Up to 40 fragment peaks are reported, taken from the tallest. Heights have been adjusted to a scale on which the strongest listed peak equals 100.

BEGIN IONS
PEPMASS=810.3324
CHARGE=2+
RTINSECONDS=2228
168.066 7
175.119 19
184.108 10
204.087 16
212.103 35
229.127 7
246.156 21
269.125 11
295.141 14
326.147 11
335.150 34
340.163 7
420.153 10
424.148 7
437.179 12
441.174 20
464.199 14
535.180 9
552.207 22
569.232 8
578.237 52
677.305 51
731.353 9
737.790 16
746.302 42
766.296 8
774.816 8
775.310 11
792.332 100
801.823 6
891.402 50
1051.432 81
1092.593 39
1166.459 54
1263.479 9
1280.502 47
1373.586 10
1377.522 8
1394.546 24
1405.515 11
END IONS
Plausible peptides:
1. AGPNNDC[Carbamidomethyl]VDVNEC[Carbamidomethyl]R (99%)
Modified residues: carbamidomethylation on C7 and carbamidomethylation on C13; Elemental formula: C61H98N22O26S2; Theoretical neutral mass: 1618.6464 Da; Precursor mass error: +2.4 ppm; Bond coverage: 12 of 13; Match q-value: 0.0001; Measured neutral mass: 1618.650 Da
Interpreted peaks:
  175.119 y1
  184.108 internal PN-CO
  212.103 internal PN
  269.125 internal GPN
  326.147 internal PNN
  335.150 y2
  340.163 b4
  437.179 b5-NH3
  441.174 internal PNND
  552.207 b6-NH3
  569.232 b6
  578.237 y4
  677.305 y5
  737.790 y12-NH3^2+
  746.302 y12^2+
  766.296 y13-NH3^2+
  774.816 y13^2+
  775.310 y6-NH3
  792.332 y6
  801.823 precursor-NH3^2+
  891.402 y7
  1051.432 y8
  1166.459 y9
  1263.479 y10-NH3
  1280.502 y10
  1377.522 y11-NH3
  1394.546 y11

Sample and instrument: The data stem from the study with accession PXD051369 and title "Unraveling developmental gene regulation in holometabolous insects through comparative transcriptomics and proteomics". Species: Bombyx mori. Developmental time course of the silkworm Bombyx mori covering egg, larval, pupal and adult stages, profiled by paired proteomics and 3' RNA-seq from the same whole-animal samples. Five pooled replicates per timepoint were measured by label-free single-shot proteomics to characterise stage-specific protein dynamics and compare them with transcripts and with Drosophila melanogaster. Conditions of this sample: material: whole animal; time: pupa, day 3 post-pupation; stage: pupa. Protein cleavage by trypsin. Recorded with HCD fragmentation (instrument: Orbitrap Exploris 480).